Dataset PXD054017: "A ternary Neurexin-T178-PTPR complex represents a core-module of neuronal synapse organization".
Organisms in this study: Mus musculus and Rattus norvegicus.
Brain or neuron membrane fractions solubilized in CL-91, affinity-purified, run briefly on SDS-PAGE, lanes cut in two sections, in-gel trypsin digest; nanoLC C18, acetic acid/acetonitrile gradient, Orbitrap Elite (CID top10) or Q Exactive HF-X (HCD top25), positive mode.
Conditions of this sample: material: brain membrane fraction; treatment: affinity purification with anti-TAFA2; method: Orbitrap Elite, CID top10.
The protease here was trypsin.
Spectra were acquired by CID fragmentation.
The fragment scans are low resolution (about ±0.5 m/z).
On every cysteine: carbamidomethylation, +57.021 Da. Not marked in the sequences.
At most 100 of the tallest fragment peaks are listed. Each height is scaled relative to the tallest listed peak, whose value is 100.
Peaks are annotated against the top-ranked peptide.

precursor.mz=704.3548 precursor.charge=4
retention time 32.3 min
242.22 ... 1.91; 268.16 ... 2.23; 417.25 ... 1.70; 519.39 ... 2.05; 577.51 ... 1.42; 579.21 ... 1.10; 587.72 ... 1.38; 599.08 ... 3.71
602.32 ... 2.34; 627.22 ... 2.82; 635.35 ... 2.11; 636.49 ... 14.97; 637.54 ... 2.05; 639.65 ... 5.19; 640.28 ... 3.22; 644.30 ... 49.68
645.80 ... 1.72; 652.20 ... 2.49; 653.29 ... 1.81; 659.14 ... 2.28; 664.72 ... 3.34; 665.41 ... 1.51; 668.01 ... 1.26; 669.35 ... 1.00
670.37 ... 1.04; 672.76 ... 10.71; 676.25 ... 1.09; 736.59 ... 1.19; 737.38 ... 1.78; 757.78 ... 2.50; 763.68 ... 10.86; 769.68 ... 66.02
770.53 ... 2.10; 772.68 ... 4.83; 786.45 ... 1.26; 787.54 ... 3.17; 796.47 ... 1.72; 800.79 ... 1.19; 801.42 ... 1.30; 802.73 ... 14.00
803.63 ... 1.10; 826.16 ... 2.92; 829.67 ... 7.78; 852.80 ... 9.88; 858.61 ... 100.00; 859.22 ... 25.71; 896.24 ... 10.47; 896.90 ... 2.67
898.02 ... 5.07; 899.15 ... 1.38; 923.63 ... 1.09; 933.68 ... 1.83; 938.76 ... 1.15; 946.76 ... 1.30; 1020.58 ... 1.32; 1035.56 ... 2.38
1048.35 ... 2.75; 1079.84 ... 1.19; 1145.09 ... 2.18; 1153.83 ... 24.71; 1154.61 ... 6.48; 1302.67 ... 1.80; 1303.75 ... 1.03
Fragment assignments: y26+++ (858.61) | y23+++ (769.68) | y23++ (1153.83) | y12++ (636.49) | y24+++ (802.73) | b16-H2O++ or y23-H2O+++ (763.68) | b14++ (672.76) | y27+++ (896.24) | y26-H2O+++ or y26-NH3+++ (852.80) | y16++ (829.67) | y17++ (898.02) | b16++ (772.68) | y25+++ (826.16) | y21++ (1048.35) | y10++ (519.39)
Proposed peptide: KIPAVPNGTAAHGEAEPHGGHSGPELQR - 99%
Theoretical neutral mass: 2813.3957 Da
Intensity explained: 63%
Protein: Sodium-driven chloride bicarbonate exchanger (Slc4a10, Q5DTL9)
Location: 451-478
Precursor neutral mass: 2813.390 Da